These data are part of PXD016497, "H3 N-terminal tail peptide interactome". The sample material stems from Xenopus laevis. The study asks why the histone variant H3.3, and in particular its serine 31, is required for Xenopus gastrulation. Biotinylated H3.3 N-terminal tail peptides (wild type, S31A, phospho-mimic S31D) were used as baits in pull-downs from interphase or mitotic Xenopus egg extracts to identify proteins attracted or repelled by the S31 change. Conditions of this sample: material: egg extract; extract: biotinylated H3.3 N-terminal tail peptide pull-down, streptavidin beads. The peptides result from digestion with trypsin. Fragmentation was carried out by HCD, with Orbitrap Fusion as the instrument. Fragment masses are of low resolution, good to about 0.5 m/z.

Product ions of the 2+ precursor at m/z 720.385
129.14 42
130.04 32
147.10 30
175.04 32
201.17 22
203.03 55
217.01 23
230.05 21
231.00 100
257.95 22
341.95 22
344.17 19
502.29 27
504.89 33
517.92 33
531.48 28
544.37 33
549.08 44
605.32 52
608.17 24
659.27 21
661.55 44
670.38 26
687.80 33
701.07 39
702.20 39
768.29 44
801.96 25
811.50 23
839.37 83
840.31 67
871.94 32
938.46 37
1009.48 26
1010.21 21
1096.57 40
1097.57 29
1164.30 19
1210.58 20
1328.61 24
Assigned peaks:
  175.04 y1
  203.03 a2
  231.00 b2
  344.17 b3
  502.29 b5
  544.37 y4
  549.08 y10 2+
  605.32 y11 2+
  768.29 y6
  839.37 y7
  938.46 y8
  1009.48 y9
  1096.57 y10
  1097.57 y10 M+1
Possible sequences: {"TELSAVASHQQLR": "confident"}
Chemical formula: C60H102N20O21 | Theoretical neutral mass: 1438.7528 Da | Share of listed intensity explained: 45% | Backbone bonds with an ion: 8 of 12 | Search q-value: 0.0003 | Stretches of unproven order: T1-E2, S8-H9, Q10-L12